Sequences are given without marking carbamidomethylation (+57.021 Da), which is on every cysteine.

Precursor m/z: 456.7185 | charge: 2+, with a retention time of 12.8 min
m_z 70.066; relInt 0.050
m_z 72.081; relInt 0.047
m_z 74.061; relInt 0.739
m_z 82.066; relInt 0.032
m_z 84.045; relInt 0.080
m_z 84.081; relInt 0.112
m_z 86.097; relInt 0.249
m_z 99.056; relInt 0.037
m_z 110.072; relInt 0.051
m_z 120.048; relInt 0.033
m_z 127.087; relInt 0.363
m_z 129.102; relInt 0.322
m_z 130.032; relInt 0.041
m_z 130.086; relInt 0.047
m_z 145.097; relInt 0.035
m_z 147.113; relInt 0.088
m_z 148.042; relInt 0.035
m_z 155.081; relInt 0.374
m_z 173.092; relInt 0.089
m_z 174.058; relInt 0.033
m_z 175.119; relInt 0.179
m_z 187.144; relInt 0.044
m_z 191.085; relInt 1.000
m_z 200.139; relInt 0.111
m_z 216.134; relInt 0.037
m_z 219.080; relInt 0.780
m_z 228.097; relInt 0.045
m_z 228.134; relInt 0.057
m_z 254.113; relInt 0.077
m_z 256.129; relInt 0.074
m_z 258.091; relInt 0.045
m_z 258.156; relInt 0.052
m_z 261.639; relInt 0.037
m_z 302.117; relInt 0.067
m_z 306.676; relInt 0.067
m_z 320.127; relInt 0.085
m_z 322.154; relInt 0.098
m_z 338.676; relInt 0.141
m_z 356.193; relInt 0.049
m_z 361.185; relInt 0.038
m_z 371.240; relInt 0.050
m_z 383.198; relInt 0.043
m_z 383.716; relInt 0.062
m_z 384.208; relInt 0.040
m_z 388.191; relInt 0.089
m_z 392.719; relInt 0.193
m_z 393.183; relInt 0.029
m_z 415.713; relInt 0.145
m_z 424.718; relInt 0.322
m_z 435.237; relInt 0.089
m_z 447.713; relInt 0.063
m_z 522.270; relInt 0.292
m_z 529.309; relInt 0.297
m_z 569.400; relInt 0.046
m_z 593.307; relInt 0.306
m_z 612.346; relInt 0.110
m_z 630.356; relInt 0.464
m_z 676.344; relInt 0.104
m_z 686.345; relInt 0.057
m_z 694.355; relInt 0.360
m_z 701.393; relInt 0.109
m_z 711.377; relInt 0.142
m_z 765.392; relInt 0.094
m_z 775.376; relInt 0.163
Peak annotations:
- 175.119: y1
- 322.154: y2
- 435.237: y3
- 522.270: y4
- 261.639: y4²⁺
- 593.307: y5
- 694.355: y6
- 765.392: y7
- 383.198: y7²⁺
- 219.080: b2
- 320.127: b3
- 258.156: y2-CH4SO
- 371.240: y3-CH4SO
- 529.309: y5-CH4SO
- 630.356: y6-CH4SO
- 676.344: y6-H2O
- 338.676: y6-H2O²⁺
- 701.393: y7-CH4SO
- 155.081: b2-CH4SO
- 256.129: b3-CH4SO
- 302.117: b3-H2O
- 120.048: a1
- 191.085: a2
- 424.718: precursor-CH4SO²⁺
- 447.713: precursor-H2O²⁺
- 145.097: AT-CO internal
- 173.092: AT internal
- 74.061: imm. T
- 86.097: imm. L/I
Best match: M[Oxidation]ATASLM[Oxidation]R
Estimated confidence: very high
Alternative assignments: none in contention
Mods: oxidation on M1 and oxidation on M7
Elemental formula: C35H65N11O13S2
Calculated monoisotopic mass: 911.4205 Da
Error: +2.2 ppm
Share of listed intensity explained: 69%
Bond coverage: 7 of 7
From protein: Dihydroorotase (COPRO5265_0356, B5Y7H5)
Position in protein: 171-178
Organism: Coprothermobacter proteolyticus
Residues the ladder does not order: none

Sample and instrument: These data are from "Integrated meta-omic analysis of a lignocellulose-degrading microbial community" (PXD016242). Experimental condition: organism: SEM1b microbial consortium (Ruminiclostridium thermocellum, Coprothermobacter proteolyticus, Methanothermobacter thermautotrophicus and others); material: cells from culture; medium: spruce cellulose medium; time: 23 h. The enzyme used for digestion was trypsin. Acquired on Q Exactive with HCD.